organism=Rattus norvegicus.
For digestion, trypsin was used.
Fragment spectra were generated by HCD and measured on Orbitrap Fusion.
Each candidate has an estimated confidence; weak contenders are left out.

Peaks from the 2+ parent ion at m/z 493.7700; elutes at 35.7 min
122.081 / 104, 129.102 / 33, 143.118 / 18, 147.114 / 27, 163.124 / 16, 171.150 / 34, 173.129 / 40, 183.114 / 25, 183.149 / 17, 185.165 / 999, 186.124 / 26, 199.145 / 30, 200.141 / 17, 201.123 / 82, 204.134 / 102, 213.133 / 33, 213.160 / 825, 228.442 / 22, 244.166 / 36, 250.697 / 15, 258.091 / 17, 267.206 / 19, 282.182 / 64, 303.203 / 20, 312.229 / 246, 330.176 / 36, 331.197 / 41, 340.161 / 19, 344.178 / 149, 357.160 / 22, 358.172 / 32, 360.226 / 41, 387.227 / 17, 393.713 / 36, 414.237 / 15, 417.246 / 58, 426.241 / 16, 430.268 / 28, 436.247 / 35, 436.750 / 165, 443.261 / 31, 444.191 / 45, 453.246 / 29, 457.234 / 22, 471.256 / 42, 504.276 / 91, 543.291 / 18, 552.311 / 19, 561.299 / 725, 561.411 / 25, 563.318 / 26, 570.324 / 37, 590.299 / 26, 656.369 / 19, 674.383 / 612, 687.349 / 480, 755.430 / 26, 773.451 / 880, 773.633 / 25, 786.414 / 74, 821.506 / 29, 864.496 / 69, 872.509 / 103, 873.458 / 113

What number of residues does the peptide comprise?
Length: 9 residues.

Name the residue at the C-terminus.
Lysine [K].

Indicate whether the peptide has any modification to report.
Yes, the following: carbamidomethylation on C5.

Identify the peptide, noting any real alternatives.
LSVPC[Carbamidomethyl]VSPK
Match probability: 99%

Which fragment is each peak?
129.102	y1-H2O
147.114	y1
173.129	a2
183.114	b2-H2O
201.123	b2
244.166	y2
282.182	b3-H2O
331.197	y3
344.178	y6^2+
393.713	y7^2+
430.268	y4
590.299	y5
687.349	y6
786.414	y7
873.458	y8

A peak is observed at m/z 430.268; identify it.
The ion y4 accounts for m/z 430.268: the last 4 residues (VSPK), charge 1+.

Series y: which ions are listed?
y1, y2, y3, y4, y5, y6, y7 and y8.